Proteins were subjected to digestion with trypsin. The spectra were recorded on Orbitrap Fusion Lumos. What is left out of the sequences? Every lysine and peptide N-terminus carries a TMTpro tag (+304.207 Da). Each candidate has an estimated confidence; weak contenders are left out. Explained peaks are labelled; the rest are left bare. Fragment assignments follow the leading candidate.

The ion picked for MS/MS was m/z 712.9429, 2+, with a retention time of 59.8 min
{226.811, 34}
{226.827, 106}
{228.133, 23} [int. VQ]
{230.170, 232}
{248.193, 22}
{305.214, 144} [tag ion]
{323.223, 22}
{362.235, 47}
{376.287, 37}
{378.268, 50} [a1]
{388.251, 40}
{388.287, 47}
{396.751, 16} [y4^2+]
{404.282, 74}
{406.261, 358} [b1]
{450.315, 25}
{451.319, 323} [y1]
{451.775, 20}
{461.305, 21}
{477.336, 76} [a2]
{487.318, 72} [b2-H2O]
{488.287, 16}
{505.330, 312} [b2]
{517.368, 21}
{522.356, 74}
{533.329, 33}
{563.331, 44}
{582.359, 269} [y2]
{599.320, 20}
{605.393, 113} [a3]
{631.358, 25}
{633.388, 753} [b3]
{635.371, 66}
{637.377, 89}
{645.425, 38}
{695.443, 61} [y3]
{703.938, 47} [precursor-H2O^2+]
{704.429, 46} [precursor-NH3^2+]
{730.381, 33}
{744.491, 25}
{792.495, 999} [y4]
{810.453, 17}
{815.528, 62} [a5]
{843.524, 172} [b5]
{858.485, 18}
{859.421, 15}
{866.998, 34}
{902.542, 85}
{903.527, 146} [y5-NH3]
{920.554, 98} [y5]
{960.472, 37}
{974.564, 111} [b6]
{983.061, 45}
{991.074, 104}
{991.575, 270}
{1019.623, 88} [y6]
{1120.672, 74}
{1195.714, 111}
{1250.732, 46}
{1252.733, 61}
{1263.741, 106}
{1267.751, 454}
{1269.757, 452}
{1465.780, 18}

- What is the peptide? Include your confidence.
  1. TVQPLMK [very high]

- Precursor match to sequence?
  m/z (calc) = 712.9432; error = -0.4 ppm.

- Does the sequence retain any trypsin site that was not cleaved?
  No.

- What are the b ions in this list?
  b1, b2, b3, b5 and b6.